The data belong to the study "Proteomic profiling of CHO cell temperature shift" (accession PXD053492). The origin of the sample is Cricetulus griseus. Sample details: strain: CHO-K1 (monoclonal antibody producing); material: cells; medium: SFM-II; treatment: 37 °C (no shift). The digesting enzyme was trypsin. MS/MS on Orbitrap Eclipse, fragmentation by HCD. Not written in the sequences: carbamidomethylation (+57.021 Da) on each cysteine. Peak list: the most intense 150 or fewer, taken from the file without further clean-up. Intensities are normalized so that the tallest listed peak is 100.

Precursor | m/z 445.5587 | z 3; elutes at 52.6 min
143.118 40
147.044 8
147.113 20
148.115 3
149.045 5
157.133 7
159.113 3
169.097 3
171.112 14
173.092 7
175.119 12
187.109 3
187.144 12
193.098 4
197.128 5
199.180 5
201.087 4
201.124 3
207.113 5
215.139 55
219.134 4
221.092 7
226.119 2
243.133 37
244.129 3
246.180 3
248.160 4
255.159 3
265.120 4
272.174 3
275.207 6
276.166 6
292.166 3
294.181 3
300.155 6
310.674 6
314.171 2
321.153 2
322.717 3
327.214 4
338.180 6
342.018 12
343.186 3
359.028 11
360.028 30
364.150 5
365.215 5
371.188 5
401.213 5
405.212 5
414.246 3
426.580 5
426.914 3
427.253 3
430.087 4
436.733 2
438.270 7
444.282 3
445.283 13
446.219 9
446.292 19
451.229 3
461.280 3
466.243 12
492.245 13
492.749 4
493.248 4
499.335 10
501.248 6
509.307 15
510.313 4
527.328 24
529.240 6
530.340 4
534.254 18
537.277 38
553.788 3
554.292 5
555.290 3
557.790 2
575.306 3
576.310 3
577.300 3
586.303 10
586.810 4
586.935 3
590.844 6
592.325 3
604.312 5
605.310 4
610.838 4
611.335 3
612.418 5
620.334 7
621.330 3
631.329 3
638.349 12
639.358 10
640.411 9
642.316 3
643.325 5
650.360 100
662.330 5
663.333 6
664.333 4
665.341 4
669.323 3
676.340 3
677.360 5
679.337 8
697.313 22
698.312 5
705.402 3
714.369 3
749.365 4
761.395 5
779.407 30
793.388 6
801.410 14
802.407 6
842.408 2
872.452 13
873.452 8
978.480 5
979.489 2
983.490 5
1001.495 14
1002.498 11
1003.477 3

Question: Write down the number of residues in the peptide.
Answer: The peptide is 11 residues long.

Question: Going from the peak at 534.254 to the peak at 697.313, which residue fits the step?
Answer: Gap 163.059: tyrosine (Y), residue mass 163.063.

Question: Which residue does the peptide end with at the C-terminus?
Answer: K, lysine.

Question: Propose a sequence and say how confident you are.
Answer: YGIEAYEAYKK
Match confidence: secure, 99%

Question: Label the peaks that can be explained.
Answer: 147.11 -> y1, 148.12 -> y1 isotope, 193.10 -> a2, 221.09 -> b2, 255.16 -> y4(2+), 275.21 -> y2, 300.16 -> internal-GIE, 310.67 -> y5-18(2+), 314.17 -> internal-IEA, 364.15 -> internal-EAY, 401.21 -> y6(2+), 436.73 -> y7(2+), 438.27 -> y3, 492.25 -> y8-18(2+), 492.75 -> y8-18(2+) isotope, 493.25 -> y8-18(2+) 2nd isotope, 501.25 -> y8(2+), 509.31 -> y4, 510.31 -> y4 isotope, 534.25 -> b5, 557.79 -> y9(2+), 577.30 -> y10-18(2+), 586.30 -> y10(2+), 586.81 -> y10(2+) isotope, 620.33 -> y5-18, 638.35 -> y5, 669.32 -> a6, 697.31 -> b6, 698.31 -> b6 isotope, 801.41 -> y6, 802.41 -> y6 isotope, 872.45 -> y7, 873.45 -> y7 isotope, 983.49 -> y8-18, 1001.50 -> y8, 1002.50 -> y8 isotope

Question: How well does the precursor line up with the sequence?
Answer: With a calculated m/z of 445.5591, the error comes to -0.9 ppm.